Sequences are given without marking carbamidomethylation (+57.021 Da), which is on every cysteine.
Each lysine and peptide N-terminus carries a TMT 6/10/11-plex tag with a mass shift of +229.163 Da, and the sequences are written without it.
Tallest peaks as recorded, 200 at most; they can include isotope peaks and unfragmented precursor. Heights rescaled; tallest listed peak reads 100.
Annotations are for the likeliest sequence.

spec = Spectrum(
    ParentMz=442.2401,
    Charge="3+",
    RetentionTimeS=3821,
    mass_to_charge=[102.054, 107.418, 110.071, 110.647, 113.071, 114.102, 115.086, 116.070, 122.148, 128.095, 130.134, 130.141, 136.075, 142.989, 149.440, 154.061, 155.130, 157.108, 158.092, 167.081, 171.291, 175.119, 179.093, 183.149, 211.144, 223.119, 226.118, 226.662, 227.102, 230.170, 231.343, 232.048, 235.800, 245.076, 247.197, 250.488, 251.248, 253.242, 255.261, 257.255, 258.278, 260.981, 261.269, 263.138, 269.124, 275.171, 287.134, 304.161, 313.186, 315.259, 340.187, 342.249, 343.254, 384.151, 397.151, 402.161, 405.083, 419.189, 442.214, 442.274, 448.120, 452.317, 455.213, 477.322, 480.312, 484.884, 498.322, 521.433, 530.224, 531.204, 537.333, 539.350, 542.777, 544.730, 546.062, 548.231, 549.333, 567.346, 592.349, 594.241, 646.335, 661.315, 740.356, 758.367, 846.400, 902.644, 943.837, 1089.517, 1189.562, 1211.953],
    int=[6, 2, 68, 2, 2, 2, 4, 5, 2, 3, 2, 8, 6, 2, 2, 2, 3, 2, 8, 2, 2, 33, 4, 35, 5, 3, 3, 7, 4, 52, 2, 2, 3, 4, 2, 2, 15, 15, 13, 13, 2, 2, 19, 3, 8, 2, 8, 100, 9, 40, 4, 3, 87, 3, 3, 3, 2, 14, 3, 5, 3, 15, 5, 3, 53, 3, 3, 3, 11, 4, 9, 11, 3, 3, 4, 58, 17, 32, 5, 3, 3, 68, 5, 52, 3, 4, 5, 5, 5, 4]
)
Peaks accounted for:
304.161: y2
343.254: b1
110.071: imm. H
661.315: y5
548.231: y4
480.312: b2
758.367: y6
230.170: cleaved tag
315.259: a1
183.149: internal PI-CO
175.119: y1
567.346: b3
549.333: b3-H2O
452.317: a2
419.189: y3
530.224: y4-H2O
539.350: a3
130.141: reporter ion
287.134: y2-NH3
158.092: y1-NH3
102.054: imm. E
211.144: internal PI
455.213: internal PIED
740.356: y6-H2O
531.204: y4-NH3
340.187: internal PIE
245.076: internal ED
402.161: y3-NH3
275.171: b3-H2O^2+
130.134: reporter ion
157.108: y1-H2O
First choice: LHSPIEDER
P(correct): 99%
Modifications: only the fixed ones; Formula: C54[13C]4H94N15[15N]O19; Theoretical neutral mass: 1323.6986 Da; Explained intensity: 76%; From protein: Uncharacterized protein (MGAL_10B092275B, A0A8B6CLZ5); Location: 176-184

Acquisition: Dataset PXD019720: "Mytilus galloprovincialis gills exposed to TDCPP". Species sampled: Mytilus galloprovincialis. Sample details: run type: fraction series; material: gills; mixed conditions: control, solvent control (acetone) and TDCPP 10 µg/L at 7 and 28 days; extract: high pH reversed-phase peptide fraction; fraction: fraction 1. Proteins were cut into peptides with trypsin. MS instrument: LTQ Orbitrap Elite.